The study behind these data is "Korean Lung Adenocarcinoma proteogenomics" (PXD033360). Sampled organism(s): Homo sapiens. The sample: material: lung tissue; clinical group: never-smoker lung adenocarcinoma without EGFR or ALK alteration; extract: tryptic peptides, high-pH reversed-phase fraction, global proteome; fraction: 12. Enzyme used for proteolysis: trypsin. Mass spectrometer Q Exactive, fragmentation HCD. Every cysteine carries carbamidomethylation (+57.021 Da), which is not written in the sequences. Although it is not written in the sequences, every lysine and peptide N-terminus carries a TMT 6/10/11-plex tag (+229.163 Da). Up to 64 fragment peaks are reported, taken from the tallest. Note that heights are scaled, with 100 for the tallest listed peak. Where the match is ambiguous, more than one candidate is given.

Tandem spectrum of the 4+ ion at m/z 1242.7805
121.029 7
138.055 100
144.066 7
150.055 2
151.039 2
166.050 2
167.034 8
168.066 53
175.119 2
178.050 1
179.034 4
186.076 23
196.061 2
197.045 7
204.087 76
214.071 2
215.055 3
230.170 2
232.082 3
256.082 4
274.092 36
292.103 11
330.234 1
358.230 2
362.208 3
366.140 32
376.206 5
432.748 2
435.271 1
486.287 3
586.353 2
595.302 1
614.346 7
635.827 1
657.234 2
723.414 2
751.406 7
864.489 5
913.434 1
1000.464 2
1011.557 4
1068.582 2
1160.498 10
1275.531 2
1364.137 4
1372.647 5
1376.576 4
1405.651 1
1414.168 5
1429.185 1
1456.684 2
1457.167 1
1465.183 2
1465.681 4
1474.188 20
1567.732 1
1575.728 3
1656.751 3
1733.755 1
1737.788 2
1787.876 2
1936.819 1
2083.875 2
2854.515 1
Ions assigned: 138.055 [ox HexNAc fragment]; 204.087 [ox HexNAc]; 168.066 [ox HexNAc-2H2O]; 366.140 [ox HexHexNAc]; 186.076 [ox HexNAc-H2O]; 1474.188 [Y1++]; 1160.498 [y9]; 751.406 [b4]; 614.346 [b3]; 144.066 [ox HexNAc fragment]; 1372.647 [Y0++]; 864.489 [b5]; 376.206 [b4++]; 1011.557 [b6]; 1376.576 [y11]; 486.287 [b2]; 1575.728 [Y2++]; 1656.751 [Y3++]; 358.230 [b1]; 432.748 [b5++]; 1275.531 [y10]; 1737.788 [Y4++]; 1000.464 [y8]; 723.414 [a4]; 1068.582 [b7]; 230.170 [intact tag]; 175.119 [y1]; 586.353 [a3]; 913.434 [y7]; 595.302 [y4]; 435.271 [y3]; 330.234 [a1]
Possible sequences:
  QQQHLFGSNVTDCSGNFCLFR with an N-glycan of about 2223 Da, composition not settled, taking the precursor as the M+1 isotope peak (good, 90%)
Measured neutral mass: 4967.093 Da